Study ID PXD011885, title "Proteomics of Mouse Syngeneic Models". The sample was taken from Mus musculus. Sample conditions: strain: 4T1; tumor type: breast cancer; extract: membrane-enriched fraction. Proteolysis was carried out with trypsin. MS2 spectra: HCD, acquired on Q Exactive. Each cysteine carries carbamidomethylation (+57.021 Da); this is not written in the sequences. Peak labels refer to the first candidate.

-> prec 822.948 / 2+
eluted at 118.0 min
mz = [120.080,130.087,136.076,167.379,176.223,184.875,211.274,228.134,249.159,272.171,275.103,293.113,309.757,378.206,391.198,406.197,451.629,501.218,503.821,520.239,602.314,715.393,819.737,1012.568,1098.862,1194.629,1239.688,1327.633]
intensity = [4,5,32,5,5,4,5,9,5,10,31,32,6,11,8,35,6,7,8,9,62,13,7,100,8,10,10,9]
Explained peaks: [(1012.568, "y10"), (602.314, "y6"), (406.197, "b3"), (136.076, "imm Y"), (293.113, "b2"), (275.103, "b2-H2O"), (715.393, "y7"), (378.206, "a3"), (1239.688, "y12"), (228.134, "int. IN"), (520.239, "b4"), (391.198, "int. YIN"), (130.087, "y1-NH3")]
ID: [+42.0106]-SYINLPTVLPSSPSK - 90%
Modified residues: acetylation on the N-terminus; Molecular formula: C75H121N17O24; Theoretical neutral mass: 1643.8770 Da; Backbone bonds with an ion: 6 of 14; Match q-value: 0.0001; Organism: Mus musculus; Precursor neutral mass: 1643.881 Da